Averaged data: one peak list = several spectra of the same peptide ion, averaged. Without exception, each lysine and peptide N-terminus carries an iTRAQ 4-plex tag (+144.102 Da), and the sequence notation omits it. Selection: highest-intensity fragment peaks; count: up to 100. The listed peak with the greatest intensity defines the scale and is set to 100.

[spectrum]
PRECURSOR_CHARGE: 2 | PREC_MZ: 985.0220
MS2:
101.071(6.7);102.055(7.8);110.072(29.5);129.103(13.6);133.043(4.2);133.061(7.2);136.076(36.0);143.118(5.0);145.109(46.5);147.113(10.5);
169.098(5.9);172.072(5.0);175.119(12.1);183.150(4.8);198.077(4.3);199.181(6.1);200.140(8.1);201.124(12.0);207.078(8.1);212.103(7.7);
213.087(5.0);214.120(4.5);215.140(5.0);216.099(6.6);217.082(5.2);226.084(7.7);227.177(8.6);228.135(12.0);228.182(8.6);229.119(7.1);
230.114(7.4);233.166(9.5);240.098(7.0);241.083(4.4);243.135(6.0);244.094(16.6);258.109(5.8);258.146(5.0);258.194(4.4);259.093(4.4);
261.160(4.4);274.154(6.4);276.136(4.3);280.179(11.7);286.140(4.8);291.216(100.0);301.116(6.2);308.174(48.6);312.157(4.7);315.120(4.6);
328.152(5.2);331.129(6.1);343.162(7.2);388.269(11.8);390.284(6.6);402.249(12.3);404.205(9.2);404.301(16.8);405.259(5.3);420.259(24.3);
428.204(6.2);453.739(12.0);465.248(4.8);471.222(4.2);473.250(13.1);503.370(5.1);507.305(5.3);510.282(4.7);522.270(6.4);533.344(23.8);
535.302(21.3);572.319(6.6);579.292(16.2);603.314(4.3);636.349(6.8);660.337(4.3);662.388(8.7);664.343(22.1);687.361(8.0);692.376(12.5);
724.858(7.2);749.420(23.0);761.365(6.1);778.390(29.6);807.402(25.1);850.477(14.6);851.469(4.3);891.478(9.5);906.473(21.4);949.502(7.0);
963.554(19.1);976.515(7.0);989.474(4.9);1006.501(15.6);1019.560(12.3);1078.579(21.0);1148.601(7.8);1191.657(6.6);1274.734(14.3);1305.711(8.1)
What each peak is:
ion	m/z
y_1 +K	291.216
y_2 +E	420.259
y_3 +L	533.344
y_4 +E	662.388
y_5 +S	749.420
y_7 +LT	963.554
y_8 +D	1078.579
y_9 +I	1191.657
y_10 +N	1305.711
b_1 +Y	308.174
b_3 +IN	535.302
b_4 +E	664.343
b_5 +N	778.390
b_6 +I	891.478
b_7 +D	1006.501
y_2-H2O	402.249
b_5-NH3	761.365
b_7-NH3	989.474
a_1	280.179
a_3	507.305
a_4	636.349
precursor-NH3++	976.515
IN-CO internal	200.140
ID-CO internal	201.124
LT internal	215.140
NE-CO internal	216.099
SE internal	217.082
NE-H2O internal	226.084
IN internal	228.135
ID internal	229.119
EL internal	243.135
NE internal	244.094
NID internal	343.162
INEN internal	471.222
Imm-E	102.055
Imm-Y	136.076
tag ion	145.109
Interpretation: YINENIDLTSELEK
Certainty: near certain
Also possible: none found
Modified residues: only the fixed ones; Molecular formula: C81[13C]6H141N19[15N]2O30; Monoisotopic mass: 1968.0295 Da

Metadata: The sample analysed here came from Plasmodium falciparum. Dissociation method: HCD.